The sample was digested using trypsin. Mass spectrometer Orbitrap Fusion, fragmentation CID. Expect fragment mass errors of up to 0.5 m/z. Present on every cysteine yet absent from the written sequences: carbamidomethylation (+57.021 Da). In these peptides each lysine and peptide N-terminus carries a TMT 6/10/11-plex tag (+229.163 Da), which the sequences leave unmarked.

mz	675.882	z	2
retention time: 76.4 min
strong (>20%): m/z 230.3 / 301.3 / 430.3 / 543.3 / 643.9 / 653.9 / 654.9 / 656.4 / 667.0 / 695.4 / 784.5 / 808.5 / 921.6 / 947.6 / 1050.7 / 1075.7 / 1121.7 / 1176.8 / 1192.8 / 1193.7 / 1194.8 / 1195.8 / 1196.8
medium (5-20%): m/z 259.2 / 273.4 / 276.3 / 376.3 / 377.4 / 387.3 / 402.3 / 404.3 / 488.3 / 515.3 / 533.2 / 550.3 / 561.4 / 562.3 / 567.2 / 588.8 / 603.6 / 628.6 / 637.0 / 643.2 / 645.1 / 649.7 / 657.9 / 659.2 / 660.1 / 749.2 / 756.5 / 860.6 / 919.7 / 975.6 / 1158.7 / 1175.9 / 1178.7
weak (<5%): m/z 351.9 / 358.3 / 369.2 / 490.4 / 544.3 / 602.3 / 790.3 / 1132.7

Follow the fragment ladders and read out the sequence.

Neutral precursor mass: 1349.749 Da, from m/z 675.882 at charge 2+.

Stepping through the y ions from the C-terminus, beginning from water plus a proton (19.018):
y2 276.3: +257.3 = a gap that fits A + W, or C(+57.02) + P, or E + Q, or R + T (order open)
y3 404.3: +128.0 = Q
y4 567.2: +162.9 = Y
y5 695.4: +128.2 = Q
y6 808.5: +113.1 = L/I
y7 921.6: +113.1 = L/I
y8 1050.7: +129.1 = E
The last y ion falls 300.1 short of MH+, which corresponds to A with the terminal +229.16

Series: b; read from: N-terminus; start: a proton (1.007):
b1 301.3: +300.3 = A with the terminal +229.16
b2 430.3: +129.0 = E
b3 543.3: +113.0 = L/I
b4 656.4: +113.1 = L/I
b5 784.5: +128.1 = Q
b6 947.6: +163.1 = Y
b7 1075.7: +128.1 = Q
b8 1176.8: +101.1 = T
The last b ion falls 155.9 short of MH+ minus water, which corresponds to R

The match is the peptide AELIQYQTR. Its calculated mass is 1349.751 Da. The steps do not tell L from I, so the letters chosen there are not shown by the ladders.

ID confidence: high, 99%
What each peak is:
y2-NH3: 259.2
a1: 273.4
y2: 276.3
b1: 301.3
y3-NH3: 387.3
a2: 402.3
y3: 404.3
b2: 430.3
a3: 515.3
b3: 543.3
b3 isotope: 544.3
y4-NH3: 550.3
y4: 567.2
a4: 628.6
b4: 656.4
precursor-H2O(2+): 667.0
y5: 695.4
a5: 756.5
b5: 784.5
y6: 808.5
a6: 919.7
y7: 921.6
b6: 947.6
y8: 1050.7
b7: 1075.7
b8-H2O: 1158.7
b8: 1176.8